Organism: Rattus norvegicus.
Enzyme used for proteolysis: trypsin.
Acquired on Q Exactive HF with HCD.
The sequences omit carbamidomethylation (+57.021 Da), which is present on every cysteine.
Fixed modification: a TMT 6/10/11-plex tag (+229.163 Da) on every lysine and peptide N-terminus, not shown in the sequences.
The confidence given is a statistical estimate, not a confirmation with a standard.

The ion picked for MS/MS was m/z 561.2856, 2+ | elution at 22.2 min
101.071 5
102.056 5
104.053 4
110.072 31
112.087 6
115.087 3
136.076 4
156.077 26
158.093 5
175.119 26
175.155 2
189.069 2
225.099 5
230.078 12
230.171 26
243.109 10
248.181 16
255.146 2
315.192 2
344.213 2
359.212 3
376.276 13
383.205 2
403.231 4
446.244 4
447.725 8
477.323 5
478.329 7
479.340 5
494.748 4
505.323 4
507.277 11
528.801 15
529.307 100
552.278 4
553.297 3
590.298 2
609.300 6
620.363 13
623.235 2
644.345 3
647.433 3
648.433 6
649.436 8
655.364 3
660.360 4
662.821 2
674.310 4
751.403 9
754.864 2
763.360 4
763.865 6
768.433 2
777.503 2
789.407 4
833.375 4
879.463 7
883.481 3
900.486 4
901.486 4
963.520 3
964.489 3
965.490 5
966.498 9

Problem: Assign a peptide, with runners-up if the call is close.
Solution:
1. NYIMQSH	near certain

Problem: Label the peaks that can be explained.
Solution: 110.072 (imm. H), 156.077 (y1), 230.171 (whole tag), 620.363 (b3), 507.277 (b2), 243.109 (y2), 751.403 (b4), 966.498 (b6), 879.463 (b5), 101.071 (imm. Q), 225.099 (y2-H2O), 104.053 (imm. M), 552.278 (precursor-H2O++), 136.076 (imm. Y), 344.213 (b1)

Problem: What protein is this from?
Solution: ATP-dependent RNA helicase SUPV3L1, mitochondrial (Supv3l1, Q5EBA1), residues 129 to 135.

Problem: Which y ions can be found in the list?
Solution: y1 and y2.